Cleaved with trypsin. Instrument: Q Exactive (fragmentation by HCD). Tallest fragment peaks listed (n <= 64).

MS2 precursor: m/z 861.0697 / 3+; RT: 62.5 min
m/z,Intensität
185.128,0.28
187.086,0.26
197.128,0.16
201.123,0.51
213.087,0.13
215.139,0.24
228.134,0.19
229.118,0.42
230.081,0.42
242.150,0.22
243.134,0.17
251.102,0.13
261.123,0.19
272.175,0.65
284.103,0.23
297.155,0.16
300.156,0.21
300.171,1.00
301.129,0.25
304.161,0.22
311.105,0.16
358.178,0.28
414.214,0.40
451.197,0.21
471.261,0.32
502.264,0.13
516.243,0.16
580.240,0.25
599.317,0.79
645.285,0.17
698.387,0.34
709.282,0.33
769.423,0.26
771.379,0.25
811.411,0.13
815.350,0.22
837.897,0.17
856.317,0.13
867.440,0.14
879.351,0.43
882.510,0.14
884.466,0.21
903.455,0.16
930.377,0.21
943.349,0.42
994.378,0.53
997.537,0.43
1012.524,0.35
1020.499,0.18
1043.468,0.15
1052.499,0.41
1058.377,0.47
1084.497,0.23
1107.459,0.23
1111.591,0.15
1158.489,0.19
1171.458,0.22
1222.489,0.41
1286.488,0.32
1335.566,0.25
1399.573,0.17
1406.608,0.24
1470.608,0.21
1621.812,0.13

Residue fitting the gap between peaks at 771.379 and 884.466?
The two peaks differ by 113.087; this matches leucine or isoleucine (L/I), residue mass 113.084.

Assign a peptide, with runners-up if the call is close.
LWNPPYLQVALDLDSM[Oxidation]EEM[Oxidation]ER
Estimated probability: 99%

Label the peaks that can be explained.
272.18	a2
300.16	internal ALD
300.17	b2
304.16	y2
358.18	internal PPY
414.21	b3
451.20	y3
471.26	internal PPYL
502.26	internal PYLQ
516.24	y4-64
580.24	y4
599.32	internal PPYLQ
645.29	y5-64
698.39	internal PPYLQV
709.28	y5
771.38	b6
856.32	y6
867.44	b7-17
879.35	y7-64
884.47	b7
943.35	y7
994.38	y8-64
1012.52	b8
1052.50	y18-64^2
1058.38	y8
1084.50	y18^2
1107.46	y9-64
1111.59	b9
1171.46	y9
1222.49	y10-64
1286.49	y10
1335.57	y11-64
1399.57	y11
1406.61	y12-64
1470.61	y12
1621.81	b14-17

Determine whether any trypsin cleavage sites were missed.
Missed cleavages: none.